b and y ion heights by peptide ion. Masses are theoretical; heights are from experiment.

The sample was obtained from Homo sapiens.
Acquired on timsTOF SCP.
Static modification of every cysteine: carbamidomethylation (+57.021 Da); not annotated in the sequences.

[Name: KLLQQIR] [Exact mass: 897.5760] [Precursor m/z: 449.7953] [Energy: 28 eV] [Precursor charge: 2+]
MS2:
416.262 [0.575] y3
483.329 [0.248] b4
544.320 [0.354] y4
657.404 [0.867] y5
770.488 [1.000] y6

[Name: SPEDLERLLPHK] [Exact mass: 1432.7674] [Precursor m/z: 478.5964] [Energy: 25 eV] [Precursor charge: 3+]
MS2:
284.172 [0.661] y2
314.135 [0.791] b3
381.224 [1.000] y3
414.198 [0.621] b7²⁺
429.162 [0.903] b4
503.314 [0.887] y8²⁺
560.827 [0.774] y9²⁺
575.809 [0.653] b10²⁺
625.349 [0.919] y10²⁺
673.875 [0.936] y11²⁺
1053.557 [0.677] b9

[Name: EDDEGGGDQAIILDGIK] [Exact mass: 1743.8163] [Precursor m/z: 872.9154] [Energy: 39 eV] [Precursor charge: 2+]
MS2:
245.077 [1.000] b2
317.218 [0.369] y3
360.104 [0.762] b3
432.245 [0.569] y4
489.146 [0.623] b4
545.329 [0.984] y5
546.168 [0.938] b5
603.189 [0.438] b6
658.413 [0.823] y6
660.211 [0.300] b7
771.497 [0.738] y7
775.238 [0.631] b8
842.535 [0.377] y8
970.593 [0.408] y9
974.333 [0.838] b10
1087.417 [0.785] b11
1142.642 [0.077] y11
1199.663 [0.584] y12
1256.684 [0.438] y13